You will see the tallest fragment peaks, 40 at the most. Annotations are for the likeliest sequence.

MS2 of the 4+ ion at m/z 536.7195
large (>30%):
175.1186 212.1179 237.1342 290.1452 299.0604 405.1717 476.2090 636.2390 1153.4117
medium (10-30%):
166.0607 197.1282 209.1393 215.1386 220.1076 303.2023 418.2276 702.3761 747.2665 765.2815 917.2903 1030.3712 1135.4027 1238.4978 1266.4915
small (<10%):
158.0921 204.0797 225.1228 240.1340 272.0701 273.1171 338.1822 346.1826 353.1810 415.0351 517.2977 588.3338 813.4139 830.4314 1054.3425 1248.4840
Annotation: y1 +R (175.1186) | y2 +D (290.1452) | y3 +D (405.1717) | y4 +A (476.2090) | y5 +C(cam) (636.2390) | y6 +E (765.2815) | b2 +VH (237.1342) | b3 +T (338.1822) | b9 (1153.4117) | b10 +L (1266.4915) | y1-NH3 (158.0921) | y2-NH3 (273.1171) | y6-H2O (747.2665) | b9-H2O (1135.4027) | b10-H2O (1248.4840) | a2 (209.1393) | a10 (1238.4978)
Top candidate: VHTEC(cam)C(cam)H(cam)GDLLEC(cam)ADDR
Estimated confidence: weak
Competing matches: VHTE(cam)C(cam)C(cam)HGDLLEC(cam)ADDR, very weak; VHTEC(cam)C(cam)HGD(cam)LLEC(cam)ADDR, very weak

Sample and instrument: The sample comes from Homo sapiens. Sample conditions: material: cerebrospinal fluid. Peptides were generated by digestion with trypsin. Data acquired on Q Exactive. Fragment peaks have been charge-reduced to 1+ wherever their charge could be determined.